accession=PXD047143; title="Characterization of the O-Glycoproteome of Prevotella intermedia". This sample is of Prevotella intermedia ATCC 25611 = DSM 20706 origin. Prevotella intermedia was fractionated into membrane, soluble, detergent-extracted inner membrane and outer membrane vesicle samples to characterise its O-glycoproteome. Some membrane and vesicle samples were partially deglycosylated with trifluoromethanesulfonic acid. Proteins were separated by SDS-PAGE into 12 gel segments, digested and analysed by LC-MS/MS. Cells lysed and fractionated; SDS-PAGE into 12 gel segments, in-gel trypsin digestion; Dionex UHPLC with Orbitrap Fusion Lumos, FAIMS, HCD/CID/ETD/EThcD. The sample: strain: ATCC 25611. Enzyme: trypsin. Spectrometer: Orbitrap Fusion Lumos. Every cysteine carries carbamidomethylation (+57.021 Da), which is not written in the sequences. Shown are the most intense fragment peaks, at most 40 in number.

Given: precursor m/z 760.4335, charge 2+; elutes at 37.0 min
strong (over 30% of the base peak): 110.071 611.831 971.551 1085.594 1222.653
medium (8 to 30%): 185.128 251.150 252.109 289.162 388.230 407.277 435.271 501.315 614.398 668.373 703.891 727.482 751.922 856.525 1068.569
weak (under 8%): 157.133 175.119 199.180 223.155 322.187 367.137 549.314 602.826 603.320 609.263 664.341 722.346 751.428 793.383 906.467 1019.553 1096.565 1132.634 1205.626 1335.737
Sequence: IAIHNDELILVGGR 99%
Formula: C67H114N20O20
Precursor neutral mass: 1518.852 Da
Termini: one end was not made by the enzyme
Assignments:
- 110.071: imm. H
- 157.133: a2
- 175.119: y1
- 185.128: b2
- 223.155: internal IH-CO
- 251.150: internal IH
- 252.109: internal HN
- 289.162: y3
- 322.187: internal AIH
- 367.137: internal HND
- 388.230: y4
- 407.277: a4
- 435.271: b4
- 501.315: y5
- 549.314: b5
- 602.826: y11-H2O^2
- 603.320: y11-NH3^2
- 611.831: y11^2
- 614.398: y6
- 664.341: b6
- 668.373: y12^2
- 703.891: y13^2
- 727.482: y7
- 751.428: precursor-H2O^2
- 751.922: precursor-NH3^2
- 793.383: b7
- 856.525: y8
- 906.467: b8
- 971.551: y9
- 1019.553: b9
- 1068.569: y10-NH3
- 1085.594: y10
- 1132.634: b10
- 1205.626: y11-NH3
- 1222.653: y11
- 1335.737: y12